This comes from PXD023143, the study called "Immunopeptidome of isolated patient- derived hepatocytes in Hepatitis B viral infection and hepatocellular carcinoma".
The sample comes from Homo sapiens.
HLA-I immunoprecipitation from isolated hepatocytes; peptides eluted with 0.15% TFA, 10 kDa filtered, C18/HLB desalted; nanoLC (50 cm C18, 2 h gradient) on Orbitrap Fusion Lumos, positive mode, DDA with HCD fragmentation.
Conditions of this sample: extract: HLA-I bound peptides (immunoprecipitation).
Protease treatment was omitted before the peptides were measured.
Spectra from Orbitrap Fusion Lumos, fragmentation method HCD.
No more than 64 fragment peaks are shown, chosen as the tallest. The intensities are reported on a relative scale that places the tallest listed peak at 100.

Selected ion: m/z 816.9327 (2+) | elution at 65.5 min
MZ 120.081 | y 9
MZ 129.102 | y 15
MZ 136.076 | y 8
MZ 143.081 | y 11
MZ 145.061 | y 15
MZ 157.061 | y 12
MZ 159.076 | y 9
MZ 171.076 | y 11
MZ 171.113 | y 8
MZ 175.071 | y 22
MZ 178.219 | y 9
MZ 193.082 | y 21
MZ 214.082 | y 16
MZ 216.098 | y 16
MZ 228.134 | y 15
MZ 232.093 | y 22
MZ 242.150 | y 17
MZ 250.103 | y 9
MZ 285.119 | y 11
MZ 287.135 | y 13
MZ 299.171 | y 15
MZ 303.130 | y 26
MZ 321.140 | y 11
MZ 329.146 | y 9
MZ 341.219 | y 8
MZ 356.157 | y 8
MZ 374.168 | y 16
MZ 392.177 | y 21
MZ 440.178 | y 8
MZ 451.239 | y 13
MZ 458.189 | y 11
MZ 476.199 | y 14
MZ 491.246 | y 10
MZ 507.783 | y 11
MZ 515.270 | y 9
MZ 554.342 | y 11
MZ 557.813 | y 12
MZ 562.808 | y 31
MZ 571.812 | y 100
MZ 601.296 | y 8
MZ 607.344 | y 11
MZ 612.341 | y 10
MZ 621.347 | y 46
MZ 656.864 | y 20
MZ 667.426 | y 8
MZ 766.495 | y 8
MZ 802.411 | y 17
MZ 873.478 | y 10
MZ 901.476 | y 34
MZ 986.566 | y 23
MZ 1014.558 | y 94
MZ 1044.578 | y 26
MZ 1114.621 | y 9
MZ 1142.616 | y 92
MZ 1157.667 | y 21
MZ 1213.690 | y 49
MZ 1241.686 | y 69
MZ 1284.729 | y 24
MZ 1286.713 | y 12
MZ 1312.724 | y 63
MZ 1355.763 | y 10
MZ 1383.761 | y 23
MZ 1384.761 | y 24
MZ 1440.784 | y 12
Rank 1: TGSTEIGRVIQVAAGSS, firm, 99%
Modified residues: none | Theoretical neutral mass: 1631.8479 Da | Error: +1.8 ppm | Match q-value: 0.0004 | From protein: Aldehyde dehydrogenase, mitochondrial (ALDH2, P05091) | Protein positions: 261-277 | Protein's organism: Homo sapiens
Annotation: 571.812 = b11²⁺, 1014.558 = b10, 1142.616 = b11, 1241.686 = b12, 1312.724 = b13, 1213.690 = a12, 621.347 = b12²⁺, 901.476 = b9, 562.808 = b11-H2O²⁺, 303.130 = y4-H2O, 1044.578 = y11, 1384.761 = b14+i, 1284.729 = a13, 1383.761 = b14, 986.566 = a10, 175.071 = y2-H2O, 232.093 = y3-H2O, 193.082 = y2, 1157.667 = y12, 392.177 = y5, 656.864 = b13²⁺, 242.150 = internal IQ, 802.411 = b8, 216.098 = internal AGS, 374.168 = y5-H2O, 299.171 = internal QVA, 145.061 = internal GS, 228.134 = internal QV, 476.199 = b5, 451.239 = b9²⁺, 287.135 = internal AAGS, 1440.784 = b15, 1286.713 = y13, 321.140 = y4, 143.081 = internal AA, 458.189 = b5-H2O, 507.783 = b10²⁺, 873.478 = a9, 612.341 = b12-H2O²⁺, 1355.763 = a14, 491.246 = y6, 1114.621 = a11, 250.103 = y3, 329.146 = b4-H2O, 159.076 = b2, 171.113 = internal IG, 601.296 = y7-H2O, 341.219 = internal VIQ